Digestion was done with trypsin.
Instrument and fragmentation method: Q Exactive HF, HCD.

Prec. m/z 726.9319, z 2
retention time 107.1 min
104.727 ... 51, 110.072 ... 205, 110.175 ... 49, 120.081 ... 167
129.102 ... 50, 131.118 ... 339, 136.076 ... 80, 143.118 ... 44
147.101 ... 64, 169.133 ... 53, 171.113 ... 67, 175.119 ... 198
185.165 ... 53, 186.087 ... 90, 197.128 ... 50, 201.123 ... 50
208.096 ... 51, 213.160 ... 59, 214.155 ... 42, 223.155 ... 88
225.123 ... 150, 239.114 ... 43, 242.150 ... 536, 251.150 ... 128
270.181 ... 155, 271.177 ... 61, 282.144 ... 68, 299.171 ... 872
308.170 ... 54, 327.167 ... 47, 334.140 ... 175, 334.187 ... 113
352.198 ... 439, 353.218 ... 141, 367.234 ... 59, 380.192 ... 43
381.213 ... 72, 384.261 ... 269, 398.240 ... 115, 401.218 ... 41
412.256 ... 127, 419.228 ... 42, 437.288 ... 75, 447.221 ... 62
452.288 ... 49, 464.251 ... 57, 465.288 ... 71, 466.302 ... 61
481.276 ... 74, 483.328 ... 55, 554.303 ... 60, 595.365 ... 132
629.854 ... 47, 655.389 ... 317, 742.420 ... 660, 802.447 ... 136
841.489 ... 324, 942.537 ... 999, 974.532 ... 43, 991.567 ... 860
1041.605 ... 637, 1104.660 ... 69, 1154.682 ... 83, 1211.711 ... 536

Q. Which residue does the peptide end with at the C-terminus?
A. R = arginine.

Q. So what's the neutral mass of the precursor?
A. 1451.849 Da, the result of (m/z minus 1.00728) times 2.

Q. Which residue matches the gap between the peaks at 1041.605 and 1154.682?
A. Taking the difference yields 113.077, in agreement with leucine or isoleucine (L/I), residue mass 113.084.

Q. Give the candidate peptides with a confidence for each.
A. LQGLVTVSPAAGALR
P(correct): 0.99

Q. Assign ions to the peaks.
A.
143.118 → internal GL-CO
171.113 → internal GL
175.119 → y1
185.165 → internal LV-CO
186.087 → internal QG
201.123 → internal VT
213.160 → internal LV
214.155 → a2
225.123 → b2-NH3
242.150 → b2
270.181 → internal GLV
271.177 → a3
282.144 → b3-NH3
299.171 → b3
327.167 → internal SPAA
384.261 → a4
398.240 → internal QGLV
412.256 → b4
481.276 → internal PAAGAL
655.389 → y7
742.420 → y8
841.489 → y9
942.537 → y10
1041.605 → y11
1154.682 → y12
1211.711 → y13

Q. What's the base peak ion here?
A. m/z: 942.537 | Ion: y10 | Description: the last 10 residues (TVSPAAGALR), charge 1+

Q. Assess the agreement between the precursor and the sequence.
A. Calc. m/z 726.9303, error +2.2 ppm.

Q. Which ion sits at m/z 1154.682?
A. mz=1154.682; ion=y12; description=the last 12 residues (LVTVSPAAGALR), charge 1+